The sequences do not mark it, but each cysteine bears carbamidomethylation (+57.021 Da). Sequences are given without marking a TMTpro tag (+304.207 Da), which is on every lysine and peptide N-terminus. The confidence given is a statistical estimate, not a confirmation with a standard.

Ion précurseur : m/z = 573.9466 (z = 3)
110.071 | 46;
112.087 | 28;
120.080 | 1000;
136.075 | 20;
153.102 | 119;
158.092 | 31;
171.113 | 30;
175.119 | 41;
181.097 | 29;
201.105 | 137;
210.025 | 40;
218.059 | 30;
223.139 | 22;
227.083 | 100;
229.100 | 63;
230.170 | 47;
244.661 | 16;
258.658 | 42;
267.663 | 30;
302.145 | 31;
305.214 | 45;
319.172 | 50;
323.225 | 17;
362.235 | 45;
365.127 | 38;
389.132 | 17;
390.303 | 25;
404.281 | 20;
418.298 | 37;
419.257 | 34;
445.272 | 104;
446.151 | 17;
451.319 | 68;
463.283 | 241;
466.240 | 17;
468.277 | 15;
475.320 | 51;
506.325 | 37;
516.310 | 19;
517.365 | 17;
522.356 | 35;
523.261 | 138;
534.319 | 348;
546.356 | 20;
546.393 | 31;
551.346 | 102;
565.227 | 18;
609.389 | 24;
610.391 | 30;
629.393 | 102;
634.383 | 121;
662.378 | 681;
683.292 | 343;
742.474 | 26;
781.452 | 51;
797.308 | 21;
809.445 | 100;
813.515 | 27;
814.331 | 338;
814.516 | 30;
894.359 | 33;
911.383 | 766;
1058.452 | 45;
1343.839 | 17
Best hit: GTAQFPMCGFSGR (confidence 99%)
Modifications: only the fixed ones; Elemental formula: C68[13C]7H115N19[15N]2O21S2; Precursor mass error: -0.8 ppm; Explained intensity: 79%; Backbone bonds with an ion: 11 of 12; Order not fixed by the main ion series: S11-G12
Marked peaks:
112.087,Imm-R-NH3
120.080,Imm-F
158.092,y1-NH3+
175.119,y1+
201.105,int PM-CO
218.059,int CG
229.100,int PM
302.145,y3-NH3+
305.214,cleaved tag
319.172,y3+
362.235,b1+
365.127,int CGF
389.132,int PMC
445.272,b2-H2O+
446.151,int PMCG
463.283,b2+
466.240,y4+
506.325,a3+
516.310,b3-H2O+
523.261,y5+
534.319,b3+
634.383,a4+
662.378,b4+
683.292,y6+
781.452,a5+
797.308,y7-NH3+
809.445,b5+
814.331,y7+
894.359,y8-NH3+
911.383,y8+
1058.452,y9+

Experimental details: Digestion enzyme: trypsin. Which instrument? Orbitrap Exploris 480. Multiply charged fragments may be listed at their singly charged m/z, since the data were charge-deconvoluted.